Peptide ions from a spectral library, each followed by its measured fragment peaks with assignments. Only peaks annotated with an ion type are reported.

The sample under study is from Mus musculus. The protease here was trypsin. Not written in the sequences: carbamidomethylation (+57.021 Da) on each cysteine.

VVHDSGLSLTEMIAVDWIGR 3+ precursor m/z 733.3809
> 102.055=9 (immonium E)
> 104.053=24 (immonium M)
> 110.071=5 (immonium H)
> 159.092=7 (immonium W)
> 175.119=11 (y1)
> 185.128=4 (int IA)
> 213.086=5 (int TE-H2O)
> 217.136=8 (int MI-CO)
> 231.098=9 (int TE)
> 232.140=18 (y2)
> 245.131=3 (int MI)
> 286.141=2 (int AVD)
> 336.203=6 (b3)
> 345.226=9 (y3)
> 362.138=4 (int TEM)
> 401.183=3 (int VDW)
> 445.741=3 (b9-H2O 2+)
> 451.231=4 (b4)
> 496.264=25 (b10-H2O 2+)
> 505.271=7 (b10 2+)
> 531.303=47 (y4)
> 538.263=3 (b5)
> 560.784=13 (b11-H2O 2+)
> 569.791=8 (b11 2+)
> 595.282=7 (b6)
> 635.311=4 (b12 2+)
> 646.330=43 (y5)
> 680.369=5 (a7)
> 708.368=18 (b7)
> 745.398=55 (y6)
> 777.387=17 (b8-H2O)
> 795.400=20 (b8)
> 816.435=100 (y7)
> 890.471=14 (b9-H2O)
> 908.482=10 (b9)
> 929.518=40 (y8)
> 991.519=15 (b10-H2O)
> 1009.526=7 (b10)
> 1060.559=18 (y9)
> 1120.561=15 (b11-H2O)
> 1138.571=30 (b11)
> 1269.614=19 (b12)
> 1290.648=4 (y11)
Certainty: confident

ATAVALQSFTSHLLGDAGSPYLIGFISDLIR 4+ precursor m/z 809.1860
> 101.071=6 (immonium Q)
> 110.072=8 (immonium H)
> 120.081=52 (immonium F)
> 136.076=21 (immonium Y)
> 143.118=7 (int AV-CO)
> 145.097=6 (a2)
> 155.081=9 (b2-H2O)
> 171.113=8 (int AV)
> 173.092=7 (b2)
> 175.119=20 (y1)
> 199.180=9 (int LL-CO)
> 201.123=10 (int IS)
> 226.118=24 (b3-H2O)
> 227.175=6 (int LL)
> 229.117=4 (int DL)
> 233.128=22 (int PY-CO)
> 242.150=10 (int LQ)
> 244.130=7 (b3)
> 261.124=16 (int PY)
> 288.203=6 (y2)
> 315.203=9 (a4)
> 343.198=11 (b4)
> 374.207=13 (int PYL)
> 401.286=14 (y3)
> 414.233=8 (b5)
> 509.305=5 (b6-H2O)
> 516.316=15 (y4)
> 527.318=7 (b6)
> 603.346=35 (y5)
> 716.433=23 (y6)
> 806.910=4 (b16 2+)
> 863.500=27 (y7)
> 905.463=8 (b19-H2O 2+)
> 914.462=6 (b19 2+)
> 920.520=100 (y8)
> 1033.605=34 (y9)
> 1146.684=8 (y10)
> 1214.612=4 (b12)
> 1440.777=10 (b14)
Certainty: confident

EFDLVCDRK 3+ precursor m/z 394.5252
> 102.055=13 (a1)
> 120.081=100 (immonium F)
> 129.102=35 (y1-H2O)
> 130.086=11 (y1-NH3)
> 133.042=4 (immonium C(cam))
> 147.113=22 (y1)
> 152.110=4 (y2 2+)
> 249.123=9 (a2)
> 259.107=13 (b2-H2O)
> 289.639=20 (y4 2+)
> 303.214=18 (y2)
> 339.172=35 (y5 2+)
> 374.134=5 (b3-H2O)
> 418.240=13 (y3)
> 444.220=5 (y7-H2O 2+)
> 453.229=23 (y7 2+)
> 560.260=4 (y4-H2O)
> 578.271=80 (y4)
> 677.339=47 (y5)
Certainty: confident

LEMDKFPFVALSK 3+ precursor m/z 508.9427
> 102.055=16 (immonium E)
> 104.053=11 (immonium M)
> 120.081=39 (immonium F)
> 129.102=100 (y1-H2O)
> 130.086=15 (y1-NH3)
> 143.119=5 (int VA-CO)
> 147.113=24 (y1)
> 171.113=8 (int VA)
> 201.124=7 (y4-NH3 2+)
> 215.139=84 (a2)
> 217.134=12 (int FP-CO)
> 234.145=55 (y2)
> 243.134=43 (b2)
> 244.129=30 (int DK)
> 245.128=15 (int FP)
> 247.075=5 (int MD)
> 272.160=5 (int ALS)
> 276.171=5 (int KF)
> 318.182=6 (int FVA)
> 344.196=16 (int PFV)
> 347.229=21 (y3)
> 374.176=6 (b3)
> 375.170=11 (int MDK)
> 381.230=10 (y7 2+)
> 391.199=10 (int DKF)
> 415.234=27 (int PFVA)
> 418.265=30 (y4)
> 517.335=25 (y5)
> 522.238=28 (int MDKF)
> 528.319=14 (int PFVAL)
> 615.354=6 (int PFVALS)
> 641.844=7 (y11 2+)
> 664.404=18 (y6)
> 697.363=4 (y12-H2O 2+)
> 706.369=7 (y12 2+)
> 746.355=5 (b6-H2O)
> 761.456=100 (y7)
> 764.360=13 (b6)
> 908.523=25 (y8)
> 1151.647=5 (y10)
Certainty: confident

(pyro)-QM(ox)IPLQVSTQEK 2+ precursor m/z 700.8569
> 101.071=16 (immonium Q)
> 129.102=43 (y1-H2O)
> 147.112=24 (y1)
> 259.074=100 (b2)
> 372.156=36 (b3)
> 469.213=22 (b4)
> 505.262=17 (y4)
> 515.282=56 (y9 2+)
> 592.293=79 (y5)
> 691.361=59 (y6)
> 802.394=31 (y7-NH3)
> 819.420=64 (y7)
> 932.499=25 (y8)
> 1029.562=100 (y9)
Certainty: confident